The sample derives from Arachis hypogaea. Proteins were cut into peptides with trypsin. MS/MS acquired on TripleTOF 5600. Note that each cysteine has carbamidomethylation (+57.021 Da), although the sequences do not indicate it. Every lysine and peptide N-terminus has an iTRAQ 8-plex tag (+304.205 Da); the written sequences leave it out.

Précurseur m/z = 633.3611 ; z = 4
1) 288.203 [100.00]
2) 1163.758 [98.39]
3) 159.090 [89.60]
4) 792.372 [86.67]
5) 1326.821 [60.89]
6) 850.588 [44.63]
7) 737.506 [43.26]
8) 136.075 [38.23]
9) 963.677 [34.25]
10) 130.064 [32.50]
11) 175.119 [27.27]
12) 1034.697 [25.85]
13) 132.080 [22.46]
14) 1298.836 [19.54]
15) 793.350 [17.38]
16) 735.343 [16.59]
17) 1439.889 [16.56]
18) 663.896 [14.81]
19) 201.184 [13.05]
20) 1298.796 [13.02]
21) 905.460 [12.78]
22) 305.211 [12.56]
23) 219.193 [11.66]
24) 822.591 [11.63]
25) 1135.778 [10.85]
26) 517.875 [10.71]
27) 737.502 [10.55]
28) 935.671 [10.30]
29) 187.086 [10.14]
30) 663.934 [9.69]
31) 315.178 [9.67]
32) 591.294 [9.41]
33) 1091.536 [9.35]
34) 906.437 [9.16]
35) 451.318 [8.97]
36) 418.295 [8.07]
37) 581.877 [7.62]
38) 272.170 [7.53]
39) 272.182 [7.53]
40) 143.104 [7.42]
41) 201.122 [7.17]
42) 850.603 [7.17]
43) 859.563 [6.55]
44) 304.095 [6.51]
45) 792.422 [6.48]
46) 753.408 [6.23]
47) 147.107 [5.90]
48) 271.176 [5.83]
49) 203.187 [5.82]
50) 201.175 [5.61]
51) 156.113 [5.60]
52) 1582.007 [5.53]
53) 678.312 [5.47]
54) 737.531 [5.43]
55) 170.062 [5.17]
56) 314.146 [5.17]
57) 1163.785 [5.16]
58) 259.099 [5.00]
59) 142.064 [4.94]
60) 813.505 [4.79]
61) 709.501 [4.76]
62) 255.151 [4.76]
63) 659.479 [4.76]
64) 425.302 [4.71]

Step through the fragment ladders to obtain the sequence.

The precursor appears at m/z 633.3611 with charge 4+; its neutral mass is 2529.415 Da.

y ions read from the C-terminal end; the starting point is water plus a proton (19.018):
y1 175.119: +156.101 = R
y2 288.203: +113.084 = L/I
y? 591.294: +303.091 = a stretch of undetermined residues
y? 678.312: +87.018 = S
y? 735.343: +57.031 = G
y? 792.372: +57.029 = G
y? 905.460: +113.088 = L/I
y? 1091.536: +186.076 = W
Delta (MH+ - last y): 1438.89 = a stretch of undetermined residues

Stepping through the b ions from the N-terminus, beginning from a proton (1.007):
b1 737.506: +736.499 = K(+304.21) with the terminal +304.21
b2 850.603: +113.097 = L/I
b3 963.677: +113.074 = L/I
b5 1163.758: +200.081 = a gap (could be A + E, in either order)
b6 1326.821: +163.063 = Y
b7 1439.889: +113.068 = L/I

Reading, N- to C-terminus: KLL{200.081}YLWLGGS{303.091}LR (unresolved stretches are given as masses). L = Leu or Ile.

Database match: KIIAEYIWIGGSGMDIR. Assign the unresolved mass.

Gap 200.081 -> AE (200.080)
Gap 303.091 -> GMD (303.089)
Total: 2529.424 Da calculated, 2529.415 Da from the precursor.

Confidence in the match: 99%
Fragment ions:
y1: 175.119
y2: 288.203
y5: 591.294
y6: 678.312
y7: 735.343
y8: 792.372
y9: 905.460
y10: 1091.536
b1: 737.506
b2: 850.603
b3: 963.677
b5: 1163.758
b6: 1326.821
b7: 1439.889
b8(2+): 813.505
y2-NH3: 271.176
a2: 822.591
a3: 935.671
internal-GMD: 304.095
imm Y: 136.075
imm W: 159.090
cleaved tag: 305.211